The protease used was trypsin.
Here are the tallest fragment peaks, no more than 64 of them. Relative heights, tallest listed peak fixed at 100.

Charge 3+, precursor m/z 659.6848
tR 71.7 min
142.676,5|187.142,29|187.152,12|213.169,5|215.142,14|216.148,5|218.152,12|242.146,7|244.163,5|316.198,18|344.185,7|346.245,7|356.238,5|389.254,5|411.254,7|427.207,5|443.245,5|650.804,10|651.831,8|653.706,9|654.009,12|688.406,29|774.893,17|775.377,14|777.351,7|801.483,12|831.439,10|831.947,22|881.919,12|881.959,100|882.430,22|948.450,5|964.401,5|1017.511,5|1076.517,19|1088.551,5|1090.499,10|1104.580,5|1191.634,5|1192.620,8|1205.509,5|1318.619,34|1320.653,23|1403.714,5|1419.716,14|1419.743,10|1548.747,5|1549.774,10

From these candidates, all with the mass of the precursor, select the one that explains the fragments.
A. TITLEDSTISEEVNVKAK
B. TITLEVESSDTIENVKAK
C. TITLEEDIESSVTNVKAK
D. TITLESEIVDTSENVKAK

Option: B; peptide: TITLEVESSDTIENVKAK. Matched b and y ions by option: 8 for A, 13 for B, 8 for C and 9 for D.

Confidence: 0.99
Fragment matches: {"y16(2+)": 881.959, "y6": 688.406, "a2": 187.142, "y12": 1320.653, "y14(2+)": 774.893, "b2": 215.142, "y7": 801.483, "parent-NH3(3+)": 654.009, "y2": 218.152, "y13": 1419.743, "y15(2+)": 831.439, "y12-H2O(2+)": 651.831, "internal-TLE": 344.185, "y3": 346.245, "b4-H2O": 411.254, "b2 isotope": 216.148, "y10": 1104.580, "y11": 1191.634, "y14": 1548.747}